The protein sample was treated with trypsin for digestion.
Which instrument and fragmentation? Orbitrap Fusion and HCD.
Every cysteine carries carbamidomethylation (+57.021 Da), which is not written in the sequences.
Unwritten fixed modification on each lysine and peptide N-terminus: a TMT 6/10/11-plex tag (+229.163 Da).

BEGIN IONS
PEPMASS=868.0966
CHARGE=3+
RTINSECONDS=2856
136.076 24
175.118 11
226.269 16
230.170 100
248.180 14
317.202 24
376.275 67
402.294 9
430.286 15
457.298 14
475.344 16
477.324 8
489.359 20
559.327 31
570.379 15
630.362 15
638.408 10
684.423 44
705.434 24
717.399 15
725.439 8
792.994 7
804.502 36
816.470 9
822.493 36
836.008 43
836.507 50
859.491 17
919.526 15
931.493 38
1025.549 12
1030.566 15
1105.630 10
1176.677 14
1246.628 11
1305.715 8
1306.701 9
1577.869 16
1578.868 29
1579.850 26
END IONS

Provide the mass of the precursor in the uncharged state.
Subtract 1.00728 from the m/z and multiply the result by 3: 2601.268 Da.

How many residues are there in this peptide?
Length: 19 residues.

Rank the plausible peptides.
* LNINPEDGM[+15.9949]ADYSDPSYVK (confidence 0.99)

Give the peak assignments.
imm(Y) (136.076), intact tag (230.170), y1+ (376.275), b2+ (457.298), y2+ (475.344), b3+ (570.379), y3+ (638.408), b4+ (684.423), y4+ (725.439), y5+ (822.493), b7+ (1025.549)

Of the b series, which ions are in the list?
b2, b3, b4 and b7.

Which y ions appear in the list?
y1, y2, y3, y4 and y5.

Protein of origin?
Cell division cycle 5-like protein (CDC5L, Q99459), residues 448 to 466.